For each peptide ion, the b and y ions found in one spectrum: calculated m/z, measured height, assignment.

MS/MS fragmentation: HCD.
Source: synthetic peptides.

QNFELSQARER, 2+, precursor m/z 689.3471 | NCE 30
175.119 -- 1000 y1
243.109 -- 175 b2
430.241 -- 432 y7 2+
519.220 -- 106 b4
568.296 -- 310 y9 2+
625.318 -- 303 y10 2+
746.390 -- 112 y6
859.474 -- 357 y7
1203.575 -- 648 b10

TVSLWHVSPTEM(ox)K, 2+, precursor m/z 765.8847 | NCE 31
147.113 -- 272 y1
201.123 -- 962 b2
288.155 -- 859 b3
294.148 -- 722 y2
401.239 -- 226 b4
472.729 -- 321 y8 2+
565.769 -- 237 y9 2+
587.319 -- 222 b5
619.314 -- 18 b11 2+
621.291 -- 704 y5
622.311 -- 276 y10 2+
665.827 -- 371 y11 2+
708.323 -- 1000 y6
715.361 -- 40 y12 2+
724.378 -- 593 b6
807.392 -- 575 y7
823.446 -- 499 b7
910.478 -- 352 b8
944.451 -- 821 y8
1108.579 -- 26 b10
1130.530 -- 397 y9
1237.621 -- 188 b11
1243.614 -- 46 y10
1330.646 -- 191 y11
1384.657 -- 48 b12

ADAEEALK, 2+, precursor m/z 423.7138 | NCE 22
147.113 -- 183 y1
187.071 -- 476 b2
258.108 -- 71 b3
260.197 -- 18 y2
330.682 -- 71 y6 2+
331.234 -- 31 y3
388.195 -- 20 y7 2+
460.277 -- 176 y4
589.319 -- 246 y5
660.356 -- 1000 y6
775.383 -- 349 y7

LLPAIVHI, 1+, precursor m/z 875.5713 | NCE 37
227.175 -- 159 b2
269.161 -- 1000 y2
324.228 -- 112 b3
368.229 -- 179 y3
395.265 -- 337 b4
481.313 -- 33 y4
508.349 -- 88 b5
552.350 -- 15 y5
607.418 -- 30 b6
649.403 -- 78 y6
744.477 -- 15 b7

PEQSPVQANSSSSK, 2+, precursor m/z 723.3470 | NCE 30
147.113 -- 82 y1
227.103 -- 533 b2
234.145 -- 117 y2
321.177 -- 61 y3
355.161 -- 508 b3
408.209 -- 101 y4
442.193 -- 363 b4
495.241 -- 107 y5
502.754 -- 182 y10 2+
609.284 -- 207 y6
610.299 -- 130 y12 2+
638.314 -- 76 b6
680.321 -- 229 y7
766.373 -- 89 b7
808.380 -- 241 y8
907.448 -- 67 y9
1004.501 -- 1000 y10
1091.533 -- 609 y11
1219.591 -- 192 y12
1348.634 -- 107 y13

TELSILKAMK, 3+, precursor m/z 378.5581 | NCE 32
147.113 -- 1000 y1
231.098 -- 391 b2
278.153 -- 322 y2
349.190 -- 595 y3
352.230 -- 66 y6 2+
395.746 -- 162 y7 2+
452.288 -- 117 y8 2+
477.285 -- 452 y4
590.369 -- 691 y5
703.453 -- 220 y6
790.486 -- 491 y7

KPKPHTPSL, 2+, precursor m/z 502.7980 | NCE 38
110.071 -- 102 immonium H
132.102 -- 85 y1
219.134 -- 439 y2
226.155 -- 558 b2
316.187 -- 1000 y3
345.208 -- 140 b6 2+
354.250 -- 158 b3
417.234 -- 299 y4
438.751 -- 64 y8 2+
554.293 -- 66 y5
588.362 -- 131 b5
651.346 -- 333 y6
689.409 -- 314 b6
779.441 -- 131 y7
876.494 -- 367 y8

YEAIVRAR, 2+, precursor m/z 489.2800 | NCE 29
175.119 -- 251 y1
246.156 -- 68 y2
251.166 -- 28 y4 2+
293.113 -- 487 b2
307.708 -- 60 y5 2+
343.227 -- 1000 y6 2+
364.150 -- 288 b3
402.257 -- 48 y3
407.748 -- 205 y7 2+
477.234 -- 48 b4
501.326 -- 123 y4
614.410 -- 82 y5
685.447 -- 265 y6
732.404 -- 77 b6
803.441 -- 121 b7
814.489 -- 79 y7

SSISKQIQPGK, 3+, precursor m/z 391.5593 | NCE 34
147.113 -- 271 y1
175.071 -- 210 b2
204.134 -- 239 y2
301.187 -- 1000 y3
375.187 -- 47 b4
399.745 -- 158 y7 2+
429.246 -- 76 y4
443.261 -- 296 y8 2+
499.803 -- 78 y9 2+
503.282 -- 48 b5
542.330 -- 106 y5
543.319 -- 61 y10 2+
631.341 -- 87 b6
670.388 -- 203 y6
798.483 -- 60 y7
885.515 -- 129 y8

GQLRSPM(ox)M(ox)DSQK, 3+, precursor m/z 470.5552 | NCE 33
147.113 -- 432 y1
186.087 -- 471 b2
275.171 -- 71 y2
362.203 -- 354 y3
434.681 -- 165 y7 2+
477.230 -- 159 y4
556.247 -- 315 y9 2+
612.789 -- 1000 y10 2+
624.266 -- 324 y5